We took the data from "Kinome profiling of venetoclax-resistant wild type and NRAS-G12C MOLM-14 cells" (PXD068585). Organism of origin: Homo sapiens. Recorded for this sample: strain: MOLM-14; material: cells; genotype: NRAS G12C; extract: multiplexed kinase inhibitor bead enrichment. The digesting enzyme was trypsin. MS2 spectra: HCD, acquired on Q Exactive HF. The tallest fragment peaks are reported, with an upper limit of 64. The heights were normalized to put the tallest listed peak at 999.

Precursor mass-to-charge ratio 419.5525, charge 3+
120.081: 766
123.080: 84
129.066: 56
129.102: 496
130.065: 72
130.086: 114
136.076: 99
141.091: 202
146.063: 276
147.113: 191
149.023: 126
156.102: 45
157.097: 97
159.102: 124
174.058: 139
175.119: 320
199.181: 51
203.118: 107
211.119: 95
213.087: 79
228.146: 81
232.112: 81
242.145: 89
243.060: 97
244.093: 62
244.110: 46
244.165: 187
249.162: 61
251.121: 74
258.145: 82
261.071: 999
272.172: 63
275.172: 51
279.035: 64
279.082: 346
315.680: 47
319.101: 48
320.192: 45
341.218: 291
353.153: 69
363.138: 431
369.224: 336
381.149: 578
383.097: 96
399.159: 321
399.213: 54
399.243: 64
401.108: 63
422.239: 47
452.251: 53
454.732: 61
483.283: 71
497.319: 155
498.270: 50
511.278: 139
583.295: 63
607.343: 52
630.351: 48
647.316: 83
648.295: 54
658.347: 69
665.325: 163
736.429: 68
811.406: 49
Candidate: ARPWFEEPPK
Match probability: 0.99
Modifications: none; Molecular formula: C60H85N15O15; Monoisotopic mass: 1255.6350 Da; Mass error: +0.6 ppm; Matched intensity: 27%; Cleavages seen: 6 of 9; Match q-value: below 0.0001; Protein: PAS domain-containing serine/threonine-protein kinase (PASK, Q96RG2); Precursor neutral mass: 1255.636 Da
Fragment ions:
ion	m/z
y1	147.113
y2	244.165
y3	341.218
b2	228.146
b4	511.278
b5	658.347
y1-H2O	129.102
y1-NH3	130.086
y4-H2O	452.251
b2-NH3	211.119
a4	483.283
a5	630.351
immonium F	120.081